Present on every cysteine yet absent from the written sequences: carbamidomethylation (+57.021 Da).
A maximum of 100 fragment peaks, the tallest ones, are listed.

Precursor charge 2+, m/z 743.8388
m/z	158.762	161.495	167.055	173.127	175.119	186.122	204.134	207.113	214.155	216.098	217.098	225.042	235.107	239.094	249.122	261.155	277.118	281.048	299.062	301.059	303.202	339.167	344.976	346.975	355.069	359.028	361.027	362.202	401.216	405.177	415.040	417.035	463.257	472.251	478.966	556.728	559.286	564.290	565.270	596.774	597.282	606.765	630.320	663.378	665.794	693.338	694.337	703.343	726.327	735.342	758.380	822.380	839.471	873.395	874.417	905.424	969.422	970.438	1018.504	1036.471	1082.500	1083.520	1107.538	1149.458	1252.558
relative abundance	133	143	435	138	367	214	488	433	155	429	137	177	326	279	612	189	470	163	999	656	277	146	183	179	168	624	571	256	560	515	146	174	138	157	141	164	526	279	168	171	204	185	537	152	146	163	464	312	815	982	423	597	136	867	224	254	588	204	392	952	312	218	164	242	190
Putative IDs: {"FEQIM(+15.99)EETTTNK": "very strong"}
Mods: oxidation on M5 | Chemical formula: C62H99N15O25S | Theoretical neutral mass: 1485.6657 Da | Error: -1.8 ppm | Share of listed intensity explained: 23% | Residues the ladder does not order: F1-E2, N11-K12
Peak labels: 249.122 [a2]; 261.155 [y2]; 277.118 [b2]; 362.202 [y3]; 405.177 [b3]; 463.257 [y4]; 564.290 [y5]; 596.774 [y10-H2O 2+]; 597.282 [y10-H2O 2+ isotope]; 693.338 [y6]; 822.380 [y7]; 905.424 [y8-CH4SO]; 969.422 [y8]; 1018.504 [y9-CH4SO]; 1082.500 [y9]

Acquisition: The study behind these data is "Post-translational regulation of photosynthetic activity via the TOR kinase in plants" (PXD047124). Source species: Nicotiana benthamiana. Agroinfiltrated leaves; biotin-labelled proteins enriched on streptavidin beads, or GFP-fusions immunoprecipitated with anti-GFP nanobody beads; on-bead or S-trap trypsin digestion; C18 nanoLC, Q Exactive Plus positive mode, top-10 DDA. Experimental condition: material: leaf; treatment: biotin labelling; time: 2 h; extract: streptavidin enrichment of biotinylated proteins. Peptides were produced with trypsin as the protease. The technique used to fragment the peptides was HCD.